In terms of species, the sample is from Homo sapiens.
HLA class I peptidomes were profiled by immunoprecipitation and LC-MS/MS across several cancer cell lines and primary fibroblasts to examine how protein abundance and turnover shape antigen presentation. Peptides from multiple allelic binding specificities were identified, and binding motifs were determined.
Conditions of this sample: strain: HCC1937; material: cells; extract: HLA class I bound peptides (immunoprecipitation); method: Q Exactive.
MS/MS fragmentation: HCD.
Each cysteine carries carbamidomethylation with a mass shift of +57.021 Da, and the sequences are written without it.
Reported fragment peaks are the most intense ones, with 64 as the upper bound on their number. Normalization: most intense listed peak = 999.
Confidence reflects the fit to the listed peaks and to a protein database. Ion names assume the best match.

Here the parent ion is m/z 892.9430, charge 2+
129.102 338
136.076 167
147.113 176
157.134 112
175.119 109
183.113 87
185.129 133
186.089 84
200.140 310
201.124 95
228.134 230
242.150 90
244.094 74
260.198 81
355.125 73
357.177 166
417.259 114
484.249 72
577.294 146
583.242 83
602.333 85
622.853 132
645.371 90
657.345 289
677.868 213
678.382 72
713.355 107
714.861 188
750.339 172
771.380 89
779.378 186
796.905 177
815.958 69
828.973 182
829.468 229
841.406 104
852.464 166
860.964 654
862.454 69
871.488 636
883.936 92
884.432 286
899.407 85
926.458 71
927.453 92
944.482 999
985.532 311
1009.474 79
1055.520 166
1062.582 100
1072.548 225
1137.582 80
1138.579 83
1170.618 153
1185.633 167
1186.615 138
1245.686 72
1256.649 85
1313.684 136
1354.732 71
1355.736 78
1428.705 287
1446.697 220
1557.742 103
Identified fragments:
147.113: y1 +K
417.259: y3 +RN
645.371: y5 +LD
944.482: y8 +PSD
1072.548: y9 +Q
1185.633: y10 +L
1256.649: y11 +A
1313.684: y12 +G
657.345: y12++
1428.705: y13 +N(deam)
714.861: y13++
1557.742: y14 +E
779.378: y14++
228.134: b2 +NL
357.177: b3 +E
713.355: b7
841.406: b8 +Q
129.102: y1-H2O
926.458: y8-H2O
927.453: y8-NH3
1055.520: y9-NH3
583.242: b6-NH3
200.140: a2
883.936: parent-H2O++
884.432: parent-NH3++
157.134: internal-AL-CO
185.129: internal-AL
242.150: internal-LQ
244.094: internal-N(deam)GA
Proposed sequence: NLEN(deam)GALQPSDLDRNK
ID confidence: very high, 99%
Monoisotopic mass: 1783.8701 Da
Precursor mass error: +0.8 ppm
Intensity explained: 51%
Protein: Serine/threonine-protein kinase 24 (STK24, Q9Y6E0)
Protein positions: 348-363
Species: Homo sapiens
Observed mass: 1783.871 Da
Order not shown by the fragments: N1-L2, P9-D11, L12-D13, R14-N15